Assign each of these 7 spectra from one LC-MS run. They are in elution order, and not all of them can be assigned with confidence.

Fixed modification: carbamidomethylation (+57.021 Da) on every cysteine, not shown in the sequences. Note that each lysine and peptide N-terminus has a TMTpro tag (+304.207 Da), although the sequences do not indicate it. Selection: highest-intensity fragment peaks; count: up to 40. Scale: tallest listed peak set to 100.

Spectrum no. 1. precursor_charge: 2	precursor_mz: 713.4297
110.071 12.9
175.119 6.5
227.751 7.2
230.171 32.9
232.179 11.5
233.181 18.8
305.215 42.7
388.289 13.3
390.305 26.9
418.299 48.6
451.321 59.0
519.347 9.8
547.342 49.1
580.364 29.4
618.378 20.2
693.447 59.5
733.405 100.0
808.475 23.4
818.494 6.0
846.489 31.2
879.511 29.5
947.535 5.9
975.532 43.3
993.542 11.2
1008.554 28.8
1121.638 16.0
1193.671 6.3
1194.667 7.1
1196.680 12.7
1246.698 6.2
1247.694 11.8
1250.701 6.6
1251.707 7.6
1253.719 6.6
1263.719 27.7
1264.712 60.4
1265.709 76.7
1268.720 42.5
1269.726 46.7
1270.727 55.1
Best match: LEADLEK
Certainty: 70%
Close rivals: IEADIEK (prob. 25%)
Mass alone cannot separate the I and L versions.
Fragment assignments (top candidate):
- 305.22: tag ion
- 390.31: a1
- 418.30: b1
- 451.32: y1
- 519.35: a2
- 547.34: b2
- 580.36: y2
- 618.38: b3
- 693.45: y3
- 733.41: b4
- 808.48: y4
- 818.49: a5
- 846.49: b5
- 879.51: y5
- 947.54: a6
- 975.53: b6
- 1008.55: y6

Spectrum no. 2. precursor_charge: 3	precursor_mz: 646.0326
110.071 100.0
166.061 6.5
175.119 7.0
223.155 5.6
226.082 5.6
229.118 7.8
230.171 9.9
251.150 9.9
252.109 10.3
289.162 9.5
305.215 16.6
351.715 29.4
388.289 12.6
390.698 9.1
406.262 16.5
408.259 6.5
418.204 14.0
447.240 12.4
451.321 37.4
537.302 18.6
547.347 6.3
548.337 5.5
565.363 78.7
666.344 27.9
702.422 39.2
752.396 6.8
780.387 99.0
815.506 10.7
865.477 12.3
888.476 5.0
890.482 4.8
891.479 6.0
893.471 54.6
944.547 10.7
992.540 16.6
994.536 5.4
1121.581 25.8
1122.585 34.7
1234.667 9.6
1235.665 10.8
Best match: TMENLVELHNK
Certainty: 99%
Modifications: only the fixed ones
Theoretical neutral mass: 1935.0745 Da
Precursor mass error: +0.8 ppm
Cleavages seen: 10 of 10
Species: Homo sapiens
Fragment assignments:
- 110.07: imm(H)
- 223.16: int. LH-CO
- 229.12: int. VE
- 251.15: int. LH
- 252.11: int. HN
- 305.22: tag ion
- 351.72: y3++
- 406.26: b1
- 408.26: y4++
- 451.32: y1
- 537.30: b2
- 548.34: y2-NH3
- 565.36: y2
- 666.34: b3
- 702.42: y3
- 752.40: a4
- 780.39: b4
- 815.51: y4
- 865.48: a5
- 893.47: b5
- 944.55: y5
- 992.54: b6
- 1121.58: b7
- 1122.59: b7 iso1
- 1234.67: b8
- 1235.67: b8 iso1

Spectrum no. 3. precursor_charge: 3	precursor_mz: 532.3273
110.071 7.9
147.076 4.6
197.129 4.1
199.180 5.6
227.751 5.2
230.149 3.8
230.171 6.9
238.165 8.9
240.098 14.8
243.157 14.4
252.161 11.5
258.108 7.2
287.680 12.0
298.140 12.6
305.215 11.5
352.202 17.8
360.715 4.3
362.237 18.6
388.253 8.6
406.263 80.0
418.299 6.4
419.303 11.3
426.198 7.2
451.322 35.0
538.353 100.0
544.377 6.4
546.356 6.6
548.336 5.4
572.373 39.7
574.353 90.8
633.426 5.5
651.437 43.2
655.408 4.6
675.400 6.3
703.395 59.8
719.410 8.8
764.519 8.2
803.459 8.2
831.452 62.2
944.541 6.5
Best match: TPAEQLLSK
Certainty: 99%
Modifications: only the fixed ones
Theoretical neutral mass: 1593.9587 Da
Precursor mass error: +0.9 ppm
Cleavages seen: 7 of 8
Species: Homo sapiens
Fragment assignments:
- 240.10: int. EQ-H2O
- 258.11: int. EQ
- 298.14: int. PAE
- 305.22: tag ion
- 406.26: b1
- 426.20: int. PAEQ
- 451.32: y1
- 538.35: y2
- 546.36: a3
- 574.35: b3
- 633.43: y3-H2O
- 651.44: y3
- 675.40: a4
- 703.40: b4
- 764.52: y4
- 803.46: a5
- 831.45: b5
- 944.54: b6

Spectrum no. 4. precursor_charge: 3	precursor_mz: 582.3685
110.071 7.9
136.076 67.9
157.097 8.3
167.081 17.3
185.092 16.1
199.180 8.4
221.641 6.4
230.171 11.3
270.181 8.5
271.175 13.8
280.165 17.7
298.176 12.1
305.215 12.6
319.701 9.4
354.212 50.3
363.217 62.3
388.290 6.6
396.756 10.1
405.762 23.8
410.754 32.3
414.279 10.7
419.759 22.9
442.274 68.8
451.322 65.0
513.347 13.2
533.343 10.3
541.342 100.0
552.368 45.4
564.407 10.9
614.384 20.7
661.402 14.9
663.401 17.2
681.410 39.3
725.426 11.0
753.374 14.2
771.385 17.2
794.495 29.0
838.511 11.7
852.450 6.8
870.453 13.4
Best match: HVPSLILETK
Certainty: 99%
Modifications: only the fixed ones
Theoretical neutral mass: 1744.0744 Da
Precursor mass error: +5.3 ppm
Cleavages seen: 9 of 9
Species: Homo sapiens
Fragment assignments:
- 110.07: imm(H)
- 157.10: int. PS-CO
- 167.08: int. PS-H2O
- 185.09: int. PS
- 221.64: b1++
- 271.18: b2++
- 280.17: int. PSL-H2O
- 298.18: int. PSL
- 305.22: tag ion
- 319.70: b3++
- 354.21: b4-H2O++
- 363.22: b4++
- 410.75: b5-H2O++
- 414.28: a1
- 419.76: b5++
- 442.27: b1
- 451.32: y1
- 513.35: a2
- 541.34: b2
- 552.37: y2
- 663.40: y3-H2O
- 681.41: y3
- 725.43: b4
- 794.50: y4
- 838.51: b5

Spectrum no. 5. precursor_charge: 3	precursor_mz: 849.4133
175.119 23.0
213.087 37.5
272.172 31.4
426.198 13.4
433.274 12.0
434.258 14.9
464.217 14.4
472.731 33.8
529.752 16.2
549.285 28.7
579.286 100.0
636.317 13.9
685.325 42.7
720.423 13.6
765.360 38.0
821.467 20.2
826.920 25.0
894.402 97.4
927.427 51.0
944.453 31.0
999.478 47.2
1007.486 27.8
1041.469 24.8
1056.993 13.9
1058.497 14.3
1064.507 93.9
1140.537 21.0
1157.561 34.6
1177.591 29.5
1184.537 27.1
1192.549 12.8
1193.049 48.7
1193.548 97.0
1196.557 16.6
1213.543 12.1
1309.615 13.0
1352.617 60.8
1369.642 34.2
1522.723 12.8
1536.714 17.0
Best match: EDSEELGLPDVNPMCQRPR
Certainty: 99%
Modifications: only the fixed ones
Theoretical neutral mass: 2545.2226 Da
Precursor mass error: -1.8 ppm
Cleavages seen: 13 of 18
Species: Homo sapiens
Fragment assignments:
- 175.12: y1
- 213.09: int. PD
- 272.17: y2
- 426.20: int. PDVN
- 434.26: b1
- 464.22: y7-NH3++
- 472.73: y7++
- 529.75: y8++
- 549.29: b2
- 579.29: y9++
- 636.32: b3
- 685.33: y11++
- 765.36: b4
- 826.92: y14++
- 894.40: b5
- 927.43: y7-NH3
- 944.45: y7
- 999.48: y17++
- 1007.49: b6
- 1041.47: y8-NH3
- 1056.99: y18++
- 1058.50: y8
- 1064.51: b7
- 1140.54: y9-NH3
- 1157.56: y9
- 1177.59: b8
- 1352.62: y11-NH3
- 1369.64: y11
- 1522.72: y13-NH3

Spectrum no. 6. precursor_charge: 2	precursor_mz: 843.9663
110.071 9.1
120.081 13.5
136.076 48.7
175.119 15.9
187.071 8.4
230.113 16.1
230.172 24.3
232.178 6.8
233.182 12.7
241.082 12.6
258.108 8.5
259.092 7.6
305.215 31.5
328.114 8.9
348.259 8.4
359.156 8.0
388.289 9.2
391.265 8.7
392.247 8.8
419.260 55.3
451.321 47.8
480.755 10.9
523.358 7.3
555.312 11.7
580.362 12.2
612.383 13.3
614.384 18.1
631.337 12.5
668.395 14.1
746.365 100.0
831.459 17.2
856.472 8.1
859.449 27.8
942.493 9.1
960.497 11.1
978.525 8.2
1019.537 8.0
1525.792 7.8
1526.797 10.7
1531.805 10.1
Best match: SYLYFEEK
Certainty: 99%
Modifications: only the fixed ones
Theoretical neutral mass: 1685.9162 Da
Precursor mass error: +1.1 ppm
Cleavages seen: 7 of 7
Species: Homo sapiens
Fragment assignments:
- 120.08: imm(F)
- 136.08: imm(Y)
- 305.22: tag ion
- 392.25: b1
- 451.32: y1
- 555.31: b2
- 580.36: y2
- 668.40: b3
- 831.46: b4
- 856.47: y4
- 978.53: b5
- 1019.54: y5

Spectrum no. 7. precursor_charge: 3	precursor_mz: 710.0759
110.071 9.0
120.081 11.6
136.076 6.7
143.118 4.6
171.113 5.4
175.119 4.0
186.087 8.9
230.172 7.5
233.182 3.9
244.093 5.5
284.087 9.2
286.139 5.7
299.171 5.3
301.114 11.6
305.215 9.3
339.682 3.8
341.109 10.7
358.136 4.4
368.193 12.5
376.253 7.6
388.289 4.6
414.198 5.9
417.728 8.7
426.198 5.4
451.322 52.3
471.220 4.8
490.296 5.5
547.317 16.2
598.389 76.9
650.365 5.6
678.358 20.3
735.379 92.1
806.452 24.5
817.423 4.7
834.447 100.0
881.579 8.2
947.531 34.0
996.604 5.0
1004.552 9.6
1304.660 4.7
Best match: ANGMGVIGQDGLLFK
Certainty: 99%
Modifications: only the fixed ones
Theoretical neutral mass: 2127.2007 Da
Precursor mass error: +2.4 ppm
Cleavages seen: 13 of 14
Species: Homo sapiens
Fragment assignments:
- 120.08: imm(F)
- 143.12: int. IG-CO
- 171.11: int. IG
- 186.09: int. GQ
- 244.09: int. QD
- 286.14: int. DGL
- 299.17: int. IGQ
- 301.11: int. GQD
- 305.22: tag ion
- 358.14: int. GQDG
- 376.25: b1
- 414.20: int. IGQD
- 451.32: y1
- 490.30: b2
- 547.32: b3
- 598.39: y2
- 650.37: a4
- 678.36: b4
- 735.38: b5
- 806.45: a6
- 817.42: b6-NH3
- 834.45: b6
- 881.58: y5
- 947.53: b7
- 996.60: y6
- 1004.55: b8
- 1304.66: b11

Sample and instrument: Biological source: Homo sapiens. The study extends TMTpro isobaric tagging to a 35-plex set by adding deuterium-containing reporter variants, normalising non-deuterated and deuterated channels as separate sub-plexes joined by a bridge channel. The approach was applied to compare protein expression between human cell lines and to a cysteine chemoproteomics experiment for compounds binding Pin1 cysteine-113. The proteins were cleaved with trypsin. These are HCD spectra.